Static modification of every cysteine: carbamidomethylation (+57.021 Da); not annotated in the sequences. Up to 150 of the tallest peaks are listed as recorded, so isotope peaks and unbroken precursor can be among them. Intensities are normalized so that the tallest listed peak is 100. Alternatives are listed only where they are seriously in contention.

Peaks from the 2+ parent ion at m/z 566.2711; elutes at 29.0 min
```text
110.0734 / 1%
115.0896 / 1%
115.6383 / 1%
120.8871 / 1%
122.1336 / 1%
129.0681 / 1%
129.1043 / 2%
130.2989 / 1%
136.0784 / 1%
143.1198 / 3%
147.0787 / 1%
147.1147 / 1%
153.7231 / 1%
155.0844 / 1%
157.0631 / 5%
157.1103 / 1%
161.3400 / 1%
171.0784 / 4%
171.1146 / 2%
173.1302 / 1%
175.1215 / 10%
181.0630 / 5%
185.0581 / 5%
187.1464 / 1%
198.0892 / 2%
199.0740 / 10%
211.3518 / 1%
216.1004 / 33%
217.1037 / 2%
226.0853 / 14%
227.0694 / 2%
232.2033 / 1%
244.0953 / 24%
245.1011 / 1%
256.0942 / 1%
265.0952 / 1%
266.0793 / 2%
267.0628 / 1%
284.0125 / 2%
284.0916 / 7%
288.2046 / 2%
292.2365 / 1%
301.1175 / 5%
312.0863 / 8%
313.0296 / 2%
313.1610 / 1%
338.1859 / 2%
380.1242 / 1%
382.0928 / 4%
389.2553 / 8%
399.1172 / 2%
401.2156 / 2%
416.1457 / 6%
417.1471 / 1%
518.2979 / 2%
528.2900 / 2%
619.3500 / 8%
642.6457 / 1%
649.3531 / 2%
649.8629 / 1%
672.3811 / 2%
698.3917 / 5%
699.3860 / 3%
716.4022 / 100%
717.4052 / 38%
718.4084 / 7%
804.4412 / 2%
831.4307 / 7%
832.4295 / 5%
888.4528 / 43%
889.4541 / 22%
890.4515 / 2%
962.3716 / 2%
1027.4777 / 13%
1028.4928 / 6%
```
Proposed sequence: NEGDPTETLR
Chance of being right: 99%
Modifications: none | Calculated monoisotopic mass: 1130.5204 Da | Cleavages seen: 8 of 9 | Taxon: Homo sapiens | Measured neutral mass: 1130.528 Da | Order not shown by the fragments: N1-E2
Assignments:
157.1103 → y1-18
175.1215 → y1
216.1004 → a2
217.1037 → a2 M+1
226.0853 → b2-18
227.0694 → b2-17
244.0953 → b2
245.1011 → b2 M+1
284.0916 → b3-17
288.2046 → y2
301.1175 → b3
389.2553 → y3
399.1172 → b4-17
416.1457 → b4
417.1471 → b4 M+1
518.2979 → y4
619.3500 → y5
698.3917 → y6-18
716.4022 → y6
717.4052 → y6 M+1
718.4084 → y6 M+2
831.4307 → y7
832.4295 → y7 M+1
888.4528 → y8
889.4541 → y8 M+1
890.4515 → y8 M+2

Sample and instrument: organism=Homo sapiens. The spectra were recorded with HCD fragmentation.